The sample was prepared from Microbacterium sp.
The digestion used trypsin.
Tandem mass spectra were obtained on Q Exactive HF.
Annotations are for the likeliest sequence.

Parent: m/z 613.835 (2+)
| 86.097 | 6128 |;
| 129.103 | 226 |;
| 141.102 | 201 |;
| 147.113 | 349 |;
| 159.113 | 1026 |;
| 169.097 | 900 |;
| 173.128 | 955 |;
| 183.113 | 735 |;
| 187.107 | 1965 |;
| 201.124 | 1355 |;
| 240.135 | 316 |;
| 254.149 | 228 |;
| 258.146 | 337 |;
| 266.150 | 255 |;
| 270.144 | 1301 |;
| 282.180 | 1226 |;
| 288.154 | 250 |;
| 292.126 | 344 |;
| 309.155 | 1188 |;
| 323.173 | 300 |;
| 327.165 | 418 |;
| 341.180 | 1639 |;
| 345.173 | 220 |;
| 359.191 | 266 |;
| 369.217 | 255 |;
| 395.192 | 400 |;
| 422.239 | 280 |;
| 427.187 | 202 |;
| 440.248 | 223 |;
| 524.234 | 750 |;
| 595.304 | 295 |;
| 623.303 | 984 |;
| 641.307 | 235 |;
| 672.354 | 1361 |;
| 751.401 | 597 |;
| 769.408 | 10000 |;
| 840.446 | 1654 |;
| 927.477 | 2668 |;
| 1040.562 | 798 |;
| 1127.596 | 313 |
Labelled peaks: 147.113 [y1 +K], 672.354 [y6], 769.408 [y7 +P], 840.446 [y8 +A], 927.477 [y9 +S], 1040.562 [y10 +L], 1127.596 [y11 +S], 187.107 [b2 +VS], 129.103 [y1-H2O], 751.401 [y7-H2O], 169.097 [b2-H2O], 282.180 [b3-H2O], 369.217 [b4-H2O], 440.248 [b5-H2O], 159.113 [a2], 173.128 [SL-CO internal], 183.113 [SL-H2O internal], 201.124 [SL internal], 266.150 [APP internal], 270.144 [SLS-H2O internal], 288.154 [SLS internal], 359.191 [SLSA internal], 395.192 [PPAE internal], 524.234 [PPAEE internal], 623.303 [PPAEEV internal], 86.097 [imm. L/I]
Match: VSLSAPPAEEVK
Match confidence: 99%
Intensity explained: 86%
Neutral mass: 1225.655 Da